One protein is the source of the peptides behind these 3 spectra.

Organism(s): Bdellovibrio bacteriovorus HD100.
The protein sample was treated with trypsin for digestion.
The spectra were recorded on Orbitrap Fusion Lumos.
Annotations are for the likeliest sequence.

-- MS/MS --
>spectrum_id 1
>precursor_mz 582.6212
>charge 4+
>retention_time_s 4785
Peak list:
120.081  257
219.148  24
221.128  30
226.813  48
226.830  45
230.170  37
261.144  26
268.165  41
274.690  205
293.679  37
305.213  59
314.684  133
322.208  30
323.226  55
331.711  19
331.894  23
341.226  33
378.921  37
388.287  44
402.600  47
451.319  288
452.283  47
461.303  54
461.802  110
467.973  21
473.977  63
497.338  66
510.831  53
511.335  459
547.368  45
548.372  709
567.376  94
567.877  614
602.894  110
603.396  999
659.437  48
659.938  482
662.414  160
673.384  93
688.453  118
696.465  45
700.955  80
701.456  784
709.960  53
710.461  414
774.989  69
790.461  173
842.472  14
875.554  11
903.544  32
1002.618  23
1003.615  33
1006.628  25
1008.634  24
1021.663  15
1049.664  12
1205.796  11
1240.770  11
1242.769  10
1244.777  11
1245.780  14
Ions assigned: 120.081 is imm. F, 274.690 is y2^2, 305.213 is intact tag, 331.711 is y3^2, 451.319 is y1, 461.802 is b3^2, 511.335 is b4^2, 548.372 is y2, 567.877 is b5^2, 603.396 is b6^2, 659.938 is b7^2, 662.414 is y3, 701.456 is b8-18^2, 710.461 is b8^2, 774.989 is b9-18^2, 1021.663 is b4
Peptide: (+304.21)-K(+304.21)QGVLALTFVNPK(+304.21), secure, 99%

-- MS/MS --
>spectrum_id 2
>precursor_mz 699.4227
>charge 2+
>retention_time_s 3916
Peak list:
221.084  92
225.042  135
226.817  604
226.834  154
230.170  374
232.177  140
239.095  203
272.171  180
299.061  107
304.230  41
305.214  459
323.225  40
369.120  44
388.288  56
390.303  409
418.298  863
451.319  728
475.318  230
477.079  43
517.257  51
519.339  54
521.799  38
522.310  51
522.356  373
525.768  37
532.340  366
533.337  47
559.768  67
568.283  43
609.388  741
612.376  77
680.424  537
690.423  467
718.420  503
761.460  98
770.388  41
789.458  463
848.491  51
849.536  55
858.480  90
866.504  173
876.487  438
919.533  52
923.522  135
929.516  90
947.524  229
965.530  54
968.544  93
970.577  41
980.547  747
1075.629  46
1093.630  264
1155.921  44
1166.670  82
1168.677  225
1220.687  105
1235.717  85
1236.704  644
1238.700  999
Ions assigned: 305.214 is intact tag, 390.303 is a1, 418.298 is b1, 451.319 is y1, 475.318 is b2, 522.356 is y2, 532.340 is b3, 609.388 is y3, 680.424 is y4, 690.423 is p-18^2, 718.420 is b4, 761.460 is a5, 789.458 is b5, 848.491 is y5-18, 858.480 is b6-18, 866.504 is y5, 876.487 is b6, 919.533 is a7, 923.522 is y6, 929.516 is b7-18, 947.524 is b7, 980.547 is y7
Peptide: (+304.21)-LGGWASAK(+304.21), secure, 99%

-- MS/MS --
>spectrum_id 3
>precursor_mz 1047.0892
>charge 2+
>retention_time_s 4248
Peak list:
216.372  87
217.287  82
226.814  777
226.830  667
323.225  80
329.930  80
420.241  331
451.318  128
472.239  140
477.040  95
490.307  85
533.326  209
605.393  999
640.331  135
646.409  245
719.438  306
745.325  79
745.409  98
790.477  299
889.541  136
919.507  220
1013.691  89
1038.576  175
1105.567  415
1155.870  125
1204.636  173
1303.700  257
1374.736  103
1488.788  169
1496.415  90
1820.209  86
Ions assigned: 420.241 is b1, 451.318 is y1, 533.326 is b2, 605.393 is y3, 646.409 is b3, 719.438 is y4, 790.477 is y5, 889.541 is y6, 919.507 is b6, 1038.576 is p-17^2, 1105.567 is b8, 1204.636 is b9, 1303.700 is b10, 1374.736 is b11, 1488.788 is b12
Peptide: (+304.21)-DILSADADVVANPGK(+304.21), secure, 99%

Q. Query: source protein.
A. Aconitate hydratase A (leuC, Q6MJJ3).

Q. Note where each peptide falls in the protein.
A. LGGWASAK (209-216), DILSADADVVANPGK (295-309), KQGVLALTFVNPK (675-687).

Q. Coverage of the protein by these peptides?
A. Of the 752 residues in the protein, the peptides cover 36, or 5%.